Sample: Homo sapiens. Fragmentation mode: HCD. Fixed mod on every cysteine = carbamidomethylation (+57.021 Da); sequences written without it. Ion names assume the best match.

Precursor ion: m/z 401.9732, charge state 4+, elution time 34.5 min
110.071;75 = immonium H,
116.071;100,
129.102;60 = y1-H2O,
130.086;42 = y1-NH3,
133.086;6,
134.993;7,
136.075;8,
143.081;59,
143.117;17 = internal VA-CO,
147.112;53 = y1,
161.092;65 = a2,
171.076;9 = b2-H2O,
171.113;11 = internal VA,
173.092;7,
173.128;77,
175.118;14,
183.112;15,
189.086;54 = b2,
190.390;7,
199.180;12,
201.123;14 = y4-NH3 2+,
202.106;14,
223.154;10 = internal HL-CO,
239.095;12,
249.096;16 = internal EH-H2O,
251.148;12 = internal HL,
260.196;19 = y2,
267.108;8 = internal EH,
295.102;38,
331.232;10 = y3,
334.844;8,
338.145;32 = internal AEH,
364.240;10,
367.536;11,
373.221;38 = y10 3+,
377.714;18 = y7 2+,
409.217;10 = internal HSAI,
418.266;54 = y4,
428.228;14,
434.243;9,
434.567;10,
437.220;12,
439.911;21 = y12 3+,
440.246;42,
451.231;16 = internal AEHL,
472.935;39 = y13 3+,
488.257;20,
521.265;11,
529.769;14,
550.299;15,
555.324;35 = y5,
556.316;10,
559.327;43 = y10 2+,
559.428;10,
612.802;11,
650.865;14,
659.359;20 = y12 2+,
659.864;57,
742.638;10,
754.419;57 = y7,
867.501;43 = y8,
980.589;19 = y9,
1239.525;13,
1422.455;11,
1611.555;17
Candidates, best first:
* STVAEHLIAQHSAIK	almost certain, 99%
Mods: none
Protein: COP9 signalosome complex subunit 6 (COPS6, Q7L5N1)
Location: 215-229
Taxon: Homo sapiens
Neutral mass: 1603.864 Da